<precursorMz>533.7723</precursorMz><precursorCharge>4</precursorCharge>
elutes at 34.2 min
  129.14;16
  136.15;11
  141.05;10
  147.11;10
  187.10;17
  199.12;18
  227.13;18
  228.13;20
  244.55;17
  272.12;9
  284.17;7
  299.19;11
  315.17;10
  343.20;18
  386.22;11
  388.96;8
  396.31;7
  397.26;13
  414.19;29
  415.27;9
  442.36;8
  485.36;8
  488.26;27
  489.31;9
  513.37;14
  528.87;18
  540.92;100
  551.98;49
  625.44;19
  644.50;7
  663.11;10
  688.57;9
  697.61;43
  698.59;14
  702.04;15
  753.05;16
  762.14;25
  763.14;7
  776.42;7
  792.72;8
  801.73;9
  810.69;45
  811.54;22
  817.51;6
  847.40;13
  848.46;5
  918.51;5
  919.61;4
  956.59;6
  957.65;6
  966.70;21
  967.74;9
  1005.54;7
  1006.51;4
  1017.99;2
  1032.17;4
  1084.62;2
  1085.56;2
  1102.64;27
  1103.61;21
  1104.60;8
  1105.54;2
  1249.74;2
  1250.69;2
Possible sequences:
* ADVGAVPEGSFPSTYKEHLK | 99%
Modifications: none; Molecular formula: C96H146N24O31; Calculated monoisotopic mass: 2131.0586 Da; Mass error: +0.7 ppm; Source protein: Protein Shroom2 (Shroom2, A2ALU4); Position in protein: 687-706; Measured neutral mass: 2131.060 Da
Peak assignments:
- y1-H2O, 129.14
- immonium Y, 136.15
- y1, 147.11
- b2, 187.10
- y3²⁺, 199.12
- a4, 315.17
- b4, 343.20
- a5, 386.22
- b5-H2O, 396.31
- y3, 397.26
- b5, 414.19
- b5 isotope, 415.27
- b10²⁺, 442.36
- a6, 485.36
- b6, 513.37
- y14³⁺, 540.92
- y9²⁺, 551.98
- y10²⁺, 625.44
- y12-H2O²⁺, 688.57
- y12²⁺, 697.61
- y13-H2O²⁺, 753.05
- y13²⁺, 762.14
- y14²⁺, 810.69
- y6, 817.51
- y7, 918.51
- y8, 1005.54
- y8 isotope, 1006.51
- y9-H2O, 1084.62
- y9-NH3, 1085.56
- y9, 1102.64
- y9 isotope, 1103.61
- y10, 1249.74

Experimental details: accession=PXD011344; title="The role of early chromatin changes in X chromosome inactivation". Organism(s): Mus musculus. Experimental condition: strain: TX1072 female embryonic stem cell line or derived clone; material: embryonic stem cell nuclear extract; extract: anti-FLAG immunoprecipitation, on-bead digest. Proteolytic enzyme: trypsin. The peptide ions were fragmented by HCD; the mass spectrometer was Orbitrap Fusion. Fragment masses are of low resolution, good to about 0.5 m/z.